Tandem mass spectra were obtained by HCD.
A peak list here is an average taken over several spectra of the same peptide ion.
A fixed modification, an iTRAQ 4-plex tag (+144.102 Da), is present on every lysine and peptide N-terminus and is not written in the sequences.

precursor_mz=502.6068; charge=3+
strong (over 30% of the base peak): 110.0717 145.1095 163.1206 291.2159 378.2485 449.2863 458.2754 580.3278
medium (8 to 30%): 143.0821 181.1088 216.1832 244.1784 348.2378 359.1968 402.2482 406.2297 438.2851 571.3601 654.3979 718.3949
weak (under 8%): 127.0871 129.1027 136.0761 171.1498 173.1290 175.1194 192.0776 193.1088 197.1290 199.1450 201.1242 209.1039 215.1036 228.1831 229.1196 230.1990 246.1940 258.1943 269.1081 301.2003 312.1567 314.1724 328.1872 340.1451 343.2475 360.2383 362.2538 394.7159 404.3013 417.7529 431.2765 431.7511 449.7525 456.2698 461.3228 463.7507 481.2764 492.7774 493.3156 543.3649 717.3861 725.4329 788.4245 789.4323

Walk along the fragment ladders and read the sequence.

The precursor's neutral mass is 1504.799 Da, given m/z 502.6068 and charge 3+.

y ions, from the C-terminus, starting at water plus a proton (19.018):
y1 291.2159: +272.1981 = K(+144.10)
y2 378.2485: +87.0326 = S
y3 449.2863: +71.0378 = A
y4 580.3278: +131.0415 = M
y5 717.3861: +137.0583 = H
y6 788.4245: +71.0384 = A
From: last y ion; to: whole peptide (MH+); difference: 717.38 = a stretch that the mass alone does not identify

We read the b series from the N-terminus, starting from a proton (1.007):
b1 244.1784: +243.1711 = V with the terminal +144.10
b2 343.2475: +99.0691 = V
b3 458.2754: +115.0279 = D
b4 571.3601: +113.0847 = L/I
b5 718.3949: +147.0348 = M(+15.99)
b6 789.4323: +71.0374 = A

The peptide matched here is VVDLM[+15.9949]AHMASK; its mass is calculated as 1504.799 Da. The mass differences alone cannot distinguish L from I.

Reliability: secure
Annotated peaks: y(1) (291.2159), y(2) (378.2485), y(3) (449.2863), y(4) (580.3278), y(5) (717.3861), y(5)^2 (359.1968), y(6) (788.4245), y(6)^2 (394.7159), b(1) (244.1784), b(2) (343.2475), b(3) (458.2754), b(4) (571.3601), b(5) (718.3949), b(6) (789.4323), b(7)^2 (463.7507), y(2)-18 (360.2383), y(3)-18 (431.2765), b(5)-64 (654.3979), b(6)-64 (725.4329), a(1) (216.1832), a(4) (543.3649), parent-64^3 (481.2764), internal AH-28 (181.1088), internal DL-28 (201.1242), internal AH (209.1039), internal VD (215.1036), internal DL (229.1196), internal HM (269.1081), internal VDL (328.1872), internal AHM (340.1451), imm. H (110.0717), whole tag (145.1095)